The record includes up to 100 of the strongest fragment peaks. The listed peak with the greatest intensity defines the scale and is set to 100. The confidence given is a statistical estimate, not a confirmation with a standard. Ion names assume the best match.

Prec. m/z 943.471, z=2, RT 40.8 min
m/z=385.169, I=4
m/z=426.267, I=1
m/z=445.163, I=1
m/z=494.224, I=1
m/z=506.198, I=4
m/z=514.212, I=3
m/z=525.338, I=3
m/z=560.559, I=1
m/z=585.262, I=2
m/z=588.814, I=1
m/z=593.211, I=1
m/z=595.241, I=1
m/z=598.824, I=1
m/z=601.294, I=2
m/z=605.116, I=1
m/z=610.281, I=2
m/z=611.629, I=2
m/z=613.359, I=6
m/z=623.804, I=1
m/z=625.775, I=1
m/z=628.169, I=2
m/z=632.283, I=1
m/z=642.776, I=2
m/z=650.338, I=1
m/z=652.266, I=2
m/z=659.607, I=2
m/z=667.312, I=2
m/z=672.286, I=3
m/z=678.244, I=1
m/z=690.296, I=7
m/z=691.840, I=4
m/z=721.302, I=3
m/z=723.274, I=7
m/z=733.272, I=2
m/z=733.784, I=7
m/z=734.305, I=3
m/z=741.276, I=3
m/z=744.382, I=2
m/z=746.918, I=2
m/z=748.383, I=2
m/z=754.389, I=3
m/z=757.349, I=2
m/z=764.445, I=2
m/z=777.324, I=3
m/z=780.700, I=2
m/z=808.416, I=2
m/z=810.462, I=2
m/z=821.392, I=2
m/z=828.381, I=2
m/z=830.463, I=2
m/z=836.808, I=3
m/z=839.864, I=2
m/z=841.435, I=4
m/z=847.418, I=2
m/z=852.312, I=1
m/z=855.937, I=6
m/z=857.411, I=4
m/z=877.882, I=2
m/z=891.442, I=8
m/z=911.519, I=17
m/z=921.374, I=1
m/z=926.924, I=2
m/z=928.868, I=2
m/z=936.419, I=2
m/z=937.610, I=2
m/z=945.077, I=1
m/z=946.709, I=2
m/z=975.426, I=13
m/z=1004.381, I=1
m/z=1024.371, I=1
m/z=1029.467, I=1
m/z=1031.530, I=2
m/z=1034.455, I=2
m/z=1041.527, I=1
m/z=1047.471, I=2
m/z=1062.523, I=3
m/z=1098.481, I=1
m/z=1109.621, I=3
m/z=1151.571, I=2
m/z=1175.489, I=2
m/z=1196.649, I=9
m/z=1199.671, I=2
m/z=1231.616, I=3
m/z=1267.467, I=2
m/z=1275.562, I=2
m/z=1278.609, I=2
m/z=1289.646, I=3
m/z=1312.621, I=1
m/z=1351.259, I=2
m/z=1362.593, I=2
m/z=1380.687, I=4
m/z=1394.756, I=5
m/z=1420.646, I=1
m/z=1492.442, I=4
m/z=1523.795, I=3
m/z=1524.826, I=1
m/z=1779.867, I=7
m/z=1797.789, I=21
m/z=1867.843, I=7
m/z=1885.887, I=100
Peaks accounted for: y7 690.30 | y8 777.32 | y10 975.43 | b4 426.27 | b5 525.34 | b8 810.46 | b9 911.52 | b11 1109.62 | b12 1196.65 | b12^2+ 598.82 | b14 1394.76 | b15 1523.80 | y7-H2O 672.29
Peptide matches:
- KPVTVSPTTPTSPTEGEAS: 90%
Bond coverage: 8 of 18
Protein match: Cytoplasmic dynein 1 light intermediate chain 1 (DYNC1LI1, Q9Y6G9)
Taxon: Homo sapiens
Measured neutral mass: 1884.927 Da

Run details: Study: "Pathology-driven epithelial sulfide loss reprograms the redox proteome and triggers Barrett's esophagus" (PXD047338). The sample is from Homo sapiens. The sample: material: esophageal biopsy. enzyme=trypsin. The spectra were recorded on timsTOF Pro 2.